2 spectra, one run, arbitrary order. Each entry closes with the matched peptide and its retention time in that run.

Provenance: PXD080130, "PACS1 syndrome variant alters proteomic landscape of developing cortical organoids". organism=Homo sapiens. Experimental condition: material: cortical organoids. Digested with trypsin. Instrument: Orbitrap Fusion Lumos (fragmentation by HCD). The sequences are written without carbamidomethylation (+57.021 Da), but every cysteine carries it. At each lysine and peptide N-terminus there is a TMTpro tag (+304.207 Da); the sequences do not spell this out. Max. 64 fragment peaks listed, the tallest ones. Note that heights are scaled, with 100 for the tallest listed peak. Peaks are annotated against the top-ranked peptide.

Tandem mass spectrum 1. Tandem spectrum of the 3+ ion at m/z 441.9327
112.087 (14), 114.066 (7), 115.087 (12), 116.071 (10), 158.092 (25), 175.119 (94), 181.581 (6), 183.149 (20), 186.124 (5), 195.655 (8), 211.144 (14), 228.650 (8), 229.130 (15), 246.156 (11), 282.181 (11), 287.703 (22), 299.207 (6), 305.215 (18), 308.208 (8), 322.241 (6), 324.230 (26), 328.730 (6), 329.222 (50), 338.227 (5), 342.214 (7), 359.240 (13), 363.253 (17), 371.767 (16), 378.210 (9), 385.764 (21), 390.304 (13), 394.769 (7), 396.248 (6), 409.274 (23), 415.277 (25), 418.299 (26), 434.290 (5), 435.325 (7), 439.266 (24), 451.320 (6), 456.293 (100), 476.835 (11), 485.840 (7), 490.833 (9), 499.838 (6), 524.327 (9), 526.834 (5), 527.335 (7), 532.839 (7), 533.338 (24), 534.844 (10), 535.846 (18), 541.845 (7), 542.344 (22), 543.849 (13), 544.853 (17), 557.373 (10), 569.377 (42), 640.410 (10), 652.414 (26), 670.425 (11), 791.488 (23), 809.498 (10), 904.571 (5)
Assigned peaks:
y1+ +R 175.119
y2+ +A 246.156
y3+ +L 359.240
y4+ +P 456.293
y4++ 228.650
y5+ +L 569.377
b1+ +I 418.299
b2++ +R 287.703
b3++ +T[Phospho] 378.210
y1-NH3+ 158.092
y2-NH3+ 229.130
y3-NH3+ 342.214
y4-NH3+ 439.266
y6-H3PO4+ 652.414
b2-NH3+ 557.373
b3-H3PO4++ 329.222
b4-H3PO4++ 385.764
b5-H3PO4++ 434.290
b6-H3PO4++ 490.833
a1+ 390.304
prec-H3PO4+++ 409.274
internal LP-CO 183.149
internal LP 211.144
internal PLA 282.181
internal LPL 324.230
immonium R-NH3 112.087
cleaved tag 305.215
Match: IRT[Phospho]LPLAR
Estimated probability: 0.99
Other contenders: nothing close
RT (min): 76.3

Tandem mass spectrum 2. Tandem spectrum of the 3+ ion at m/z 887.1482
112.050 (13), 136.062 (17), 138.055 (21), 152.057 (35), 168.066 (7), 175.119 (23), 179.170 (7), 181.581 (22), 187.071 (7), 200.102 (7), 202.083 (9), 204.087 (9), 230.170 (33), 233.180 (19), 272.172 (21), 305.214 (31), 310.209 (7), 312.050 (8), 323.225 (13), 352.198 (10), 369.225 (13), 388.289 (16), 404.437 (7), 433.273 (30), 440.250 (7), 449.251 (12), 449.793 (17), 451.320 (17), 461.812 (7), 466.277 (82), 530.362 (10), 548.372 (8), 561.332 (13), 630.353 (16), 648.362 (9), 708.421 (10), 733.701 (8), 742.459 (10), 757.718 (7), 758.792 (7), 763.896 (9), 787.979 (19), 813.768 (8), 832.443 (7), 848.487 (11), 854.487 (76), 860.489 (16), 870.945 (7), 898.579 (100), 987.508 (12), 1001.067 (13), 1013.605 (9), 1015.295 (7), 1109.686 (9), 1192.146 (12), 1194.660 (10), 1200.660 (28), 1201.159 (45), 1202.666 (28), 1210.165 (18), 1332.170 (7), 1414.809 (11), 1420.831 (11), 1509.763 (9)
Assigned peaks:
y1+ +R 175.119
y2+ +P 272.172
y3+ +P 369.225
y4+ +P 466.277
y5+ +K 898.579
y5++ 449.793
y6+ +D 1013.605
y8++ +KE 787.979
b1+ +Q 433.273
b2+ +Q 561.332
y3-NH3+ 352.198
y4-NH3+ 449.251
y12-H3PO4++ 1001.067
b3-H3PO4+ 630.353
b6-H3PO4+ 987.508
b9-H3PO4++ 832.443
prec-H3PO4+++ 854.487
internal KP 530.362
internal KEDK 1109.686
cleaved tag 305.214
Match: QQS[Phospho]IEDKEDKPPPR
Estimated probability: 0.99
Other contenders: nothing close
RT (min): 53.8